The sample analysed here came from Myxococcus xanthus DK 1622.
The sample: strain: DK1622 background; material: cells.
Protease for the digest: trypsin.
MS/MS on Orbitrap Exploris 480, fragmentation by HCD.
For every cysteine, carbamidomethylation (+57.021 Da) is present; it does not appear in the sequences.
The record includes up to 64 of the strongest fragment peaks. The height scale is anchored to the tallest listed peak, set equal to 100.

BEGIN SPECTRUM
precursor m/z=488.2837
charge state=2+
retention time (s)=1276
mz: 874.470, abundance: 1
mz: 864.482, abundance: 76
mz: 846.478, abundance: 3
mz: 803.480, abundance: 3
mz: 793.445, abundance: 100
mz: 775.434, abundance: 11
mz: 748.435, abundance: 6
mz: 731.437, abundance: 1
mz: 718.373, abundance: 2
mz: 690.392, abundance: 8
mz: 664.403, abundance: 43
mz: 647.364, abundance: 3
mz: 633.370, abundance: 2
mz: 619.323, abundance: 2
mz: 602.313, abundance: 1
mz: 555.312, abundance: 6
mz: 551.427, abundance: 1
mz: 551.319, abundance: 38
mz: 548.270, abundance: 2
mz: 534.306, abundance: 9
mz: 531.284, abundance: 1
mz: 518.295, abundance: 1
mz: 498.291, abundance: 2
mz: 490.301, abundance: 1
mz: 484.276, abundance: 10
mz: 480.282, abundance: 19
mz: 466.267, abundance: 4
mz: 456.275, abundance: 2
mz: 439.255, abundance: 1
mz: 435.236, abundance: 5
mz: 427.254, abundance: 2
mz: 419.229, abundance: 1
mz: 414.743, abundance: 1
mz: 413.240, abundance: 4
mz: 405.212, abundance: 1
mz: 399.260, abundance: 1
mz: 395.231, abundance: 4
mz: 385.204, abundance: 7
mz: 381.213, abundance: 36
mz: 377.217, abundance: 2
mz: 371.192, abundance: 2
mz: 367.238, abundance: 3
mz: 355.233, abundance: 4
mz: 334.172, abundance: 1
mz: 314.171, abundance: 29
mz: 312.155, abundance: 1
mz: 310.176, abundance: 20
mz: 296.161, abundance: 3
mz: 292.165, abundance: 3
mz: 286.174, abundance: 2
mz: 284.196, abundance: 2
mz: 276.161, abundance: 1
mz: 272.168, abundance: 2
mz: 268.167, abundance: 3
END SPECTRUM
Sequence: ATLGVVYRP (confidence 85%) / other (confidence 15%)
PTMs: none
Elemental formula: C45H74N12O12
Calculated monoisotopic mass: 974.5549 Da
Share of listed intensity explained: 6%
Cleavages seen: 6 of 8
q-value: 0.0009
Protein match: 3'(2'),5-bisphosphonucleoside 3'(2')-phosphohydrolase (MXAN_2369, Q1D9T4)
Organism: Myxococcus xanthus
Termini: one end was not made by the enzyme
Residues whose order the peaks leave open: A1-T2, R8-P9
What each peak is: 268.167 = b3-H2O; 272.168 = y2; 286.174 = b3; 435.236 = y3; 534.306 = y4; 633.370 = y5; 690.392 = y6; 803.480 = y7